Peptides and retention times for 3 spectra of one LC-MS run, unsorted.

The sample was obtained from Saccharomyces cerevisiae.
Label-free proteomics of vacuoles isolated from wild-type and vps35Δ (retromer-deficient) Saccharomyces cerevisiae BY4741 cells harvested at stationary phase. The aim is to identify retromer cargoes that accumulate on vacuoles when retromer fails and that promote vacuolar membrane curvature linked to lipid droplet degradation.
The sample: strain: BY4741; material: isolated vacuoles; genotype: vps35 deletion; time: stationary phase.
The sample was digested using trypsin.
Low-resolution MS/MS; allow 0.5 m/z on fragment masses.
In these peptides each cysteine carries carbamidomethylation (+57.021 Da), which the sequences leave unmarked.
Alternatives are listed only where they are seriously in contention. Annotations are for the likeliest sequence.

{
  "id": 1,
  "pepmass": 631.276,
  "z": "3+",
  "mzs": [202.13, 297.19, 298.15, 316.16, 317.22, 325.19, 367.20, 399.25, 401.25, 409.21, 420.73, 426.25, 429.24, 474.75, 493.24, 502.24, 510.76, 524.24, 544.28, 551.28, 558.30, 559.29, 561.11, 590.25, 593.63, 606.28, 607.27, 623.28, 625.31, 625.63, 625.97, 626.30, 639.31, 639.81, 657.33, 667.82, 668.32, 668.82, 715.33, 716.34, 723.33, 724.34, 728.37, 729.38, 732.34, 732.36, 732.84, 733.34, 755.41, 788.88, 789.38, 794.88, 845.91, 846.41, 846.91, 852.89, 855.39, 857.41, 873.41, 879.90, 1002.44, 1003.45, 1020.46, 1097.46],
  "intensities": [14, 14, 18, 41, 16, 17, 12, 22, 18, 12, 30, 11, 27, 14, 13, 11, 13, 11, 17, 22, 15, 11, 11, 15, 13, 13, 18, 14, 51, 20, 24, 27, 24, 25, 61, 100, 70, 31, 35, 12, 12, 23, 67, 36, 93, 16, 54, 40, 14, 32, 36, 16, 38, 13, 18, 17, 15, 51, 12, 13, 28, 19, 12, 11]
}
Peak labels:
399.25: y3 +HSR
657.33: y5 +EE
728.37: y6 +A
857.41: y7 +E
1020.46: y8 +Y
510.76: y8(2+)
667.82: y11(2+) +GEQ
732.34: y12(2+) +E
788.88: y13(2+) +I
845.91: y14(2+) +N
593.63: y15(3+) +S
202.13: b2 +NS
316.16: b3 +N
429.24: b4 +I
558.30: b5 +E
298.15: b3-H2O
401.25: a4
639.31: y10(2+) or y5-H2O
625.31: p-H2O(3+)
729.38: y6 M+1
Best hit: NSNIEGEQYEAEEHSR [90%]
tR = 8.2 min

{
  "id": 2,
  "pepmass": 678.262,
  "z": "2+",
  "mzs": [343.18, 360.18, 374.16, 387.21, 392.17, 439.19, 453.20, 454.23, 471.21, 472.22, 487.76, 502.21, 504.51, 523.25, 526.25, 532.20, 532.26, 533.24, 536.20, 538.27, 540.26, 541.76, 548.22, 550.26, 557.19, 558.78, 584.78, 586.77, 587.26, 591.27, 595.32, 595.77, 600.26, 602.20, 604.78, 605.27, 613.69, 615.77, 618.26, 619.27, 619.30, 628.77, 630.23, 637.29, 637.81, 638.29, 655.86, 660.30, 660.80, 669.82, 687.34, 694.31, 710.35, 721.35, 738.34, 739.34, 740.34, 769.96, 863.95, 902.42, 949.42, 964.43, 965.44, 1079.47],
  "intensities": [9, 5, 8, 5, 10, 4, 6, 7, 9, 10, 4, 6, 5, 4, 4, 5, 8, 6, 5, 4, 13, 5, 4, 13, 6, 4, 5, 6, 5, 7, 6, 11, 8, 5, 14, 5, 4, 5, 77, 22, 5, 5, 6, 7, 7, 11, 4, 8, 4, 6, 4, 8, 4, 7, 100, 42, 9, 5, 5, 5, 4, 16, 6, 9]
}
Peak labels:
392.17: y3 +DEE
618.26: y5 +PE
387.21: b3 +DRD
550.26: b4 +Y
637.29: b5 +S
738.34: b6 +T
964.43: b8 +PE
1079.47: b9 +D
540.26: b9(2+)
604.78: b10(2+) +E
374.16: y3-H2O
600.26: y5-H2O
532.26: b4-H2O
721.35: b6-NH3
710.35: a6
739.34: b6 M+1
965.44: b8 M+1
Best hit: DRDYSTPEDEE [99%]
tR = 7.9 min

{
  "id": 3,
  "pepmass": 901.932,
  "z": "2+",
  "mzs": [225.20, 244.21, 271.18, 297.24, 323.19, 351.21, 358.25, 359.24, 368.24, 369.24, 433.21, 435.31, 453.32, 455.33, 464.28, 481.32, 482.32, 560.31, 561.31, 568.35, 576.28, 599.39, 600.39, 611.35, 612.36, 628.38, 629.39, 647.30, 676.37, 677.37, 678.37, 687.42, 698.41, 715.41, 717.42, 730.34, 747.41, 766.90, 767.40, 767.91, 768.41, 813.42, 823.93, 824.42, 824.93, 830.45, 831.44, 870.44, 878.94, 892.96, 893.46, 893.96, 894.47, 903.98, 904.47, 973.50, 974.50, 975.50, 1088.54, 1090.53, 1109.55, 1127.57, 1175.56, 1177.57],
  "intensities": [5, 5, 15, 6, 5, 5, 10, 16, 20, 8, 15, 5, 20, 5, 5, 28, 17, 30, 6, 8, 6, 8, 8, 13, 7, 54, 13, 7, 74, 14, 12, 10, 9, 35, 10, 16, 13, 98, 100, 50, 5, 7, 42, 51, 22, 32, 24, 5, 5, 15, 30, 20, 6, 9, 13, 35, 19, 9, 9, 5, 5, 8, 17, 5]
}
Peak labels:
244.21: y2 +PK
359.24: y3 +D
676.37: y6 +PGY
747.41: y7 +A
973.50: y9 +PE
1088.54: y10 +D
1175.56: y11 +S
766.90: y14(2+) +PIF
823.93: y15(2+) +N
271.18: b3 +GVN
368.24: b4 +P
481.32: b5 +I
628.38: b6 +F
715.41: b7 +S
830.45: b8 +D
1127.57: b11 +PEA
730.34: y7-NH3
351.21: b4-NH3
464.28: b5-NH3
611.35: b6-NH3
698.41: b7-NH3
813.42: b8-NH3
1109.55: b11-H2O
453.32: a5
600.39: a6
687.42: a7
892.96: p-H2O(2+)
629.39: b6 M+1
677.37: y6 M+1
974.50: y9 M+1
Best hit: GVNPIFSDPEAPGYDPK [99%]
tR = 17.3 min